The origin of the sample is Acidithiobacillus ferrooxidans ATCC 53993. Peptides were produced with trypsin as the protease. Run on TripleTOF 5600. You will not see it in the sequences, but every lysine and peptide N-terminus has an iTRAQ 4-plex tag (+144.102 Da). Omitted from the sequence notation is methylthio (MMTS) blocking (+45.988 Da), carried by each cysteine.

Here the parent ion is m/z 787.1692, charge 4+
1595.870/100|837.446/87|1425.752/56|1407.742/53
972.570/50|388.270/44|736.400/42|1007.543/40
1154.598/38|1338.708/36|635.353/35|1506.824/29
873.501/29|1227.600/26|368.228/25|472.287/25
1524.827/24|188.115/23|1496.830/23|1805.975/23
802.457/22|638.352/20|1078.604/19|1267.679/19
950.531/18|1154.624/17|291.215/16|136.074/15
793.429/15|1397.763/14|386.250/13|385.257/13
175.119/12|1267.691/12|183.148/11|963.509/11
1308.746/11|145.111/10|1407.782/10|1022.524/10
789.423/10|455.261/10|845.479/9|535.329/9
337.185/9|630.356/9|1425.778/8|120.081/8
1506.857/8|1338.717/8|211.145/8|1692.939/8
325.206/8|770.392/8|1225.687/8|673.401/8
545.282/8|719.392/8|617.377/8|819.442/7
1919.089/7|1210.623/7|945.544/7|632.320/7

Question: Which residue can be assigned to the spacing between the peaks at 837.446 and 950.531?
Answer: For a gap of 113.085, the match is leucine or isoleucine (L/I), with residue mass 113.084.

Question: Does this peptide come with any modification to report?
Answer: Nope.

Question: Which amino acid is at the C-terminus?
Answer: Arginine [R].

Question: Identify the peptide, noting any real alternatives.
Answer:
#1 IQHDEKDLASVAPLLCAGITTYSPLR: 99%

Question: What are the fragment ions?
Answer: immonium Y at 136.074; cleaved tag at 145.111; y1 at 175.119; int. PL-CO at 183.148; int. PL at 211.145; y3-NH3 at 368.228; y3 at 385.257; b2 at 386.250; y4-NH3 at 455.261; y4 at 472.287; int. EKDL at 630.356; y5 at 635.353; y6 at 736.400; b12-H2O(2+) at 789.423; y7-H2O at 819.442; y7 at 837.446; y8 at 950.531; y25(3+) at 963.509; y9 at 1007.543; y10 at 1078.604; b7 at 1154.598; y11 at 1227.600; b8 at 1267.691; b9 at 1338.717; a10 at 1397.763; b10-H2O at 1407.742; b10 at 1425.752; a11 at 1496.830; b11-H2O at 1506.824; b11 at 1524.827; b12 at 1595.870; b13 at 1692.939; b14 at 1805.975; b15 at 1919.089

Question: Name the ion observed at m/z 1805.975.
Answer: m/z: 1805.975 | Ion: b14 | Description: the first 14 residues (IQHDEKDLASVAPL), charge 1+

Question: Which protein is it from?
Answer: NAD(P)-dependent alcohol dehydrogenase (DN052_02750, A0A2W1K7R5), residues 144 to 169 (shared; other genes: 1).